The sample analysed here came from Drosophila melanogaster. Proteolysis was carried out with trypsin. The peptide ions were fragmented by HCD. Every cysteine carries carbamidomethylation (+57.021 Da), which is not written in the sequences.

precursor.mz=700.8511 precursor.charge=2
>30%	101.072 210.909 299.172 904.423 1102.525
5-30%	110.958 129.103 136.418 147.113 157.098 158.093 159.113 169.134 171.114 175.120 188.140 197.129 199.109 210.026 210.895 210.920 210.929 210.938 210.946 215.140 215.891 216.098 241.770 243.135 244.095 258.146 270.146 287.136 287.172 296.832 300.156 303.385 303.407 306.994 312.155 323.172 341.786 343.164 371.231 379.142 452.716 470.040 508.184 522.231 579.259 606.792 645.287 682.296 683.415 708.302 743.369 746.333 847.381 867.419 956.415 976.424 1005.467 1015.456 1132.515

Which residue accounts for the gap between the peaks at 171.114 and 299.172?
Taking the difference yields 128.058, in agreement with glutamine (Q), residue mass 128.059.

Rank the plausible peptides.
{"LGQPTPVEGGSCAK": 0.99}

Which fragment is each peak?
101.072 [immonium Q] | 129.103 [y1-H2O] | 147.113 [y1] | 171.114 [b2] | 244.095 [internal-EGG] | 299.172 [b3] | 343.164 [internal-VEGG] | 452.716 [y9++] | 522.231 [y5] | 579.259 [y6] | 606.792 [y12-H2O++] | 708.302 [y7] | 904.423 [y9] | 1005.467 [y10] | 1102.525 [y11]

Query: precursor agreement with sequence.
Since the calculated m/z is 700.8456, the error works out to +7.9 ppm.

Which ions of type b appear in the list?
b2 and b3.

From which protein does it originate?
Hemolectin (Hml, Q9U5D0), residues 3085 to 3098.